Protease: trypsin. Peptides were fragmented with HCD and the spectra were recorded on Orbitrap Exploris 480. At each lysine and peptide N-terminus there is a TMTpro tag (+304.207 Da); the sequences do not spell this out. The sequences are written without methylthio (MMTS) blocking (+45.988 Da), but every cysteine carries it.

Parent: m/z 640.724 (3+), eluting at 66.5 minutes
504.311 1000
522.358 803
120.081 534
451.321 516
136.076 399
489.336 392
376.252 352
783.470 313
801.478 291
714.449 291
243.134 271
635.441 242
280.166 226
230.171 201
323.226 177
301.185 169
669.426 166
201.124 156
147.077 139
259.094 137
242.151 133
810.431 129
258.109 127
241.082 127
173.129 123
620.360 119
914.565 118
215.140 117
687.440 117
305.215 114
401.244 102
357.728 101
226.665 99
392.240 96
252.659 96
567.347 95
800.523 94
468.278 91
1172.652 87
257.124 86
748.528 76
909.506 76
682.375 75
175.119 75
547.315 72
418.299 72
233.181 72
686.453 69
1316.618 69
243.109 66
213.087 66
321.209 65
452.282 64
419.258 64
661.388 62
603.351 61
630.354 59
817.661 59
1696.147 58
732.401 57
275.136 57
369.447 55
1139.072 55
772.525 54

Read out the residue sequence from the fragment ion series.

The neutral mass of the precursor (m/z 640.724, 3+) is 1919.150 Da.

For the y series, read from the C-terminus and start from water plus a proton (19.018):
y1 451.321: +432.303 = K(+304.21)
y2 522.358: +71.037 = A
y3 635.441: +113.083 = L/I
y4 748.528: +113.087 = L/I
Remaining mass between the last y ion and MH+: 1171.63 = a gap of unknown composition

Reading from the N-terminal end, the b series starts at a proton (1.007):
b1 376.252: +375.245 = A with the terminal +304.21
b2 504.311: +128.059 = Q
b4 714.449: +210.138 = a gap, perhaps L/I + P
b5 801.478: +87.029 = S
b6 914.565: +113.087 = L/I
b8 1172.652: +258.087 = a gap consistent with E + E

Combined: AQ[210.138]SL[258.087]LLAK. These steps give only the mass of each gap. Each L may be isoleucine.

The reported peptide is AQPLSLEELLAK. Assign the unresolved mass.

210.138: PL, 210.137 by calculation
258.087: EE, 258.085 by calculation
Whole peptide: calculated 1919.159 Da, measured 1919.150.

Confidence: 99%
Matched peaks: y(1) 451.321, y(2) 522.358, y(3) 635.441, y(4) 748.528, b(1) 376.252, b(2) 504.311, b(4) 714.449, b(5) 801.478, b(6) 914.565, b(8) 1172.652, b(5)-H2O 783.470, a(4) 686.453, cleaved tag 305.215